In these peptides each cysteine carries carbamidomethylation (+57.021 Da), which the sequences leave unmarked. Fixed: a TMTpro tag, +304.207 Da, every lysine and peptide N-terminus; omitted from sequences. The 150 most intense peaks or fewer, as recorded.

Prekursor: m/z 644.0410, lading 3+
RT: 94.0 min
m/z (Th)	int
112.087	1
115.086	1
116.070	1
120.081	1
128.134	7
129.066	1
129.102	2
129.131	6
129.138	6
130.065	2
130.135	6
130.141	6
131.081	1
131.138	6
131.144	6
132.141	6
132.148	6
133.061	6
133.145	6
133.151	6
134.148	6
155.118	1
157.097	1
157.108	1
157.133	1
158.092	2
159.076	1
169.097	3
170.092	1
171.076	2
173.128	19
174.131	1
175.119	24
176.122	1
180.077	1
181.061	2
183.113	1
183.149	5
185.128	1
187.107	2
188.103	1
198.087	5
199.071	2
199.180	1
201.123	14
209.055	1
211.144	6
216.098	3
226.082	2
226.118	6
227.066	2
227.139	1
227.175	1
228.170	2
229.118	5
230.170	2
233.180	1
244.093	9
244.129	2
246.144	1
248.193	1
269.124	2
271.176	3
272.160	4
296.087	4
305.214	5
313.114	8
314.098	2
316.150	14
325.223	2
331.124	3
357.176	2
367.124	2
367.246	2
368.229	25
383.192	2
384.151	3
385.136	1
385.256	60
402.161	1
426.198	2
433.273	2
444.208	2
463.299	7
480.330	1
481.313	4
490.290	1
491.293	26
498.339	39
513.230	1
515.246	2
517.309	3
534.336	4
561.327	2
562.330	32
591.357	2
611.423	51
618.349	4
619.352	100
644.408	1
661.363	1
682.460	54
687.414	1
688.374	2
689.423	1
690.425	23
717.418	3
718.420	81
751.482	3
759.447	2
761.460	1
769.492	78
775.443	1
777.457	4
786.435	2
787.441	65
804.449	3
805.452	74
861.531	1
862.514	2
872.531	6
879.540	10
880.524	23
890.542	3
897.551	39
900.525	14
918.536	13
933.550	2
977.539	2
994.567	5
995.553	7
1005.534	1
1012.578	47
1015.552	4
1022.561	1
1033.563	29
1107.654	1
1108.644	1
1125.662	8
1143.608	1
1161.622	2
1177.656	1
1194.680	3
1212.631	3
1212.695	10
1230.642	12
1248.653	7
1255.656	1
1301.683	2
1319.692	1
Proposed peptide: WAGVSLDQSALLPLR
Conf.: 0.99
Next best: none found
PTMs: only the fixed ones
Elemental formula: C82[13C]7H145N21[15N]2O24
Bonds covered: 13 of 14
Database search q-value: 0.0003
Order not fixed by the main ion series: P13-L14
What each peak is:
m/z 112.09: imm(R-NH3)
m/z 128.13: tag reporter
m/z 129.07: int(AG)
m/z 129.10: int(GV-CO)
m/z 129.13: tag reporter
m/z 129.14: tag reporter
m/z 130.14: tag reporter
m/z 130.14: tag reporter
m/z 131.08: int(SA-CO)
m/z 131.14: tag reporter
m/z 131.14: tag reporter
m/z 132.14: tag reporter
m/z 132.15: tag reporter
m/z 133.15: tag reporter
m/z 133.15: tag reporter
m/z 134.15: tag reporter
m/z 157.10: int(GV)
m/z 157.11: y1-H2O+
m/z 157.13: int(AL-CO)
m/z 158.09: y1-NH3+
m/z 159.08: int(SA)
m/z 169.10: int(VS-H2O)
m/z 173.13: int(SL-CO)
m/z 174.13: int(SL-CO) M+1
m/z 175.12: y1+
m/z 176.12: y1+ M+1
m/z 183.11: int(SL-H2O)
m/z 183.15: int(LP-CO)
m/z 185.13: int(AL)
m/z 187.11: int(VS)
m/z 188.10: int(QS-CO)
m/z 198.09: int(QS-H2O)
m/z 199.18: int(LL-CO)
m/z 201.12: int(SL)
m/z 211.14: int(LP)
m/z 216.10: int(QS)
m/z 226.12: int(GVS-H2O)
m/z 227.18: int(LL)
m/z 229.12: int(LD)
m/z 244.09: int(DQ)
m/z 244.13: int(GVS)
m/z 271.18: y2-NH3+
m/z 272.16: int(SAL)
m/z 305.21: intact tag
m/z 313.11: int(DQS-H2O)
m/z 316.15: int(SLD)
m/z 331.12: int(DQS)
m/z 357.18: int(LDQ)
m/z 367.25: y3-H2O+
m/z 368.23: y3-NH3+
m/z 385.26: y3+
m/z 402.16: int(DQSA)
m/z 444.21: int(SLDQ)
m/z 463.30: a1+
m/z 480.33: y4-H2O+
m/z 481.31: y4-NH3+
m/z 491.29: b1+
m/z 498.34: y4+
m/z 534.34: a2+
m/z 562.33: b2+
m/z 591.36: a3+
m/z 611.42: y5+
m/z 619.35: b3+
m/z 682.46: y6+
m/z 690.43: a4+
m/z 718.42: b4+
m/z 751.48: y7-H2O+
m/z 769.49: y7+
m/z 777.46: a5+
m/z 787.44: b5-H2O+
m/z 805.45: b5+
m/z 879.54: y8-H2O+
m/z 880.52: y8-NH3+
m/z 890.54: a6+
m/z 897.55: y8+
m/z 900.53: b6-H2O+
m/z 918.54: b6+
m/z 994.57: y9-H2O+
m/z 995.55: y9-NH3+
m/z 1012.58: y9+
m/z 1015.55: b7-H2O+
m/z 1033.56: b7+
m/z 1107.65: y10-H2O+
m/z 1108.64: y10-NH3+
m/z 1125.66: y10+
m/z 1143.61: b8-H2O+
m/z 1161.62: b8+
m/z 1194.68: y11-H2O+
m/z 1212.70: y11+
m/z 1230.64: b9-H2O+
m/z 1248.65: b9+
m/z 1301.68: b10-H2O+
m/z 1319.69: b10+

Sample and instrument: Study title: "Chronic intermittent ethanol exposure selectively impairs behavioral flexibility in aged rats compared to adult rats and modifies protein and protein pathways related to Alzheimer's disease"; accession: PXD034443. The sample was sourced from Rattus norvegicus. The protein sample was treated with trypsin for digestion. The mass spectrometer used for acquisition was Q Exactive HF.